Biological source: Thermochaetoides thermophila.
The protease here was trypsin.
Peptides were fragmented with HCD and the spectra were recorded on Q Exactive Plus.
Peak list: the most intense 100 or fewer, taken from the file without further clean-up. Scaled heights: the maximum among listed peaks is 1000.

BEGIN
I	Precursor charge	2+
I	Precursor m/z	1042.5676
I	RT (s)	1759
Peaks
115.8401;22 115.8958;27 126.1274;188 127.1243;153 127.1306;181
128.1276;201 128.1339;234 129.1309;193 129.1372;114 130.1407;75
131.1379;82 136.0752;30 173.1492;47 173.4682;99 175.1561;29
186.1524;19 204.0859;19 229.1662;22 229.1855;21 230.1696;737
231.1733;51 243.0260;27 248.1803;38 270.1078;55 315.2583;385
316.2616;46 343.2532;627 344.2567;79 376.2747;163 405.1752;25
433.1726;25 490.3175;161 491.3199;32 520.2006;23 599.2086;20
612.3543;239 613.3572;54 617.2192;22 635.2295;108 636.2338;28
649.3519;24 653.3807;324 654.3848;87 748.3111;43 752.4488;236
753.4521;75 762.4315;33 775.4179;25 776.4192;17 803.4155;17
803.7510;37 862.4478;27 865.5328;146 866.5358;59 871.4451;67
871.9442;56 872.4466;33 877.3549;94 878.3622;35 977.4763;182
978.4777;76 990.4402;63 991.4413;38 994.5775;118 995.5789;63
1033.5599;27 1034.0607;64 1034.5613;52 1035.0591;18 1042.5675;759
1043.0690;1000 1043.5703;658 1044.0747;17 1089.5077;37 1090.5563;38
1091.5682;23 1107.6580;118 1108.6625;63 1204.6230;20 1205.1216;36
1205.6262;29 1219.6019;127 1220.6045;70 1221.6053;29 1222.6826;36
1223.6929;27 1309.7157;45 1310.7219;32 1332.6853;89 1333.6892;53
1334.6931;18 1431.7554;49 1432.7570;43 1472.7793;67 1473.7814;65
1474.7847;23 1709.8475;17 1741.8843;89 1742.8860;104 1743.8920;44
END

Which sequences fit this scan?
(+229.16)-LPGDYSDIEIVYNK(+229.16)
Certainty: almost certain, 99%

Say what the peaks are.
- 1043.0690: precursor++ isotope
- 1042.5675: precursor++
- 230.1696: cleaved tag
- 1043.5703: precursor++ 2nd isotope
- 343.2532: b1
- 315.2583: a1
- 653.3807: y3
- 612.3543: b4
- 752.4488: y4
- 128.1339: reporter
- 128.1276: reporter
- 129.1309: reporter
- 126.1274: reporter
- 977.4763: b7
- 127.1306: reporter
- 376.2747: y1
- 490.3175: y2
- 127.1243: reporter
- 865.5328: y5
- 1219.6019: b9
- 1107.6580: y7
- 994.5775: y6
- 129.1372: reporter
- 635.2295: internal PGDYSD
- 1742.8860: y13 isotope
- 1332.6853: b10
- 1741.8843: y13
- 654.3848: y3 isotope
- 131.1379: reporter
- 344.2567: b1 isotope
- 978.4777: b7 isotope
- 130.1407: reporter
- 753.4521: y4 isotope
- 1220.6045: b9 isotope
- 1472.7793: y10
- 871.4451: y13++
- 1473.7814: y10 isotope
- 1034.0607: precursor-NH3++
- 995.5789: y6 isotope
- 1108.6625: y7 isotope
- 866.5358: y5 isotope
- 871.9442: y13++ isotope
- 270.1078: internal PGD
- 613.3572: b4 isotope
- 1333.6892: b10 isotope
- 1034.5613: precursor-NH3++ isotope
- 231.1733: cleaved tag isotope
- 1431.7554: b11
- 316.2616: a1 isotope
- 1309.7157: y9
- 1743.8920: y13 2nd isotope
- 1432.7570: b11 isotope
- 1090.5563: b8
- 1222.6826: y8
- 872.4466: y13++ 2nd isotope
- 491.3199: y2 isotope
- 1310.7219: y9 isotope
- 136.0752: imm. Y
- 1221.6053: b9 2nd isotope
- 636.2338: internal PGDYSD isotope
- 1223.6929: y8 isotope
- 862.4478: b6
- 1033.5599: precursor-H2O++
- 775.4179: b5
- 433.1726: internal PGDY
- 1091.5682: b8 isotope
- 520.2006: internal PGDYS
- 1474.7847: y10 2nd isotope
- 1035.0591: precursor-NH3++ 2nd isotope
- 1334.6931: b10 2nd isotope
- 776.4192: b5 isotope
- 1044.0747: precursor++ 3rd isotope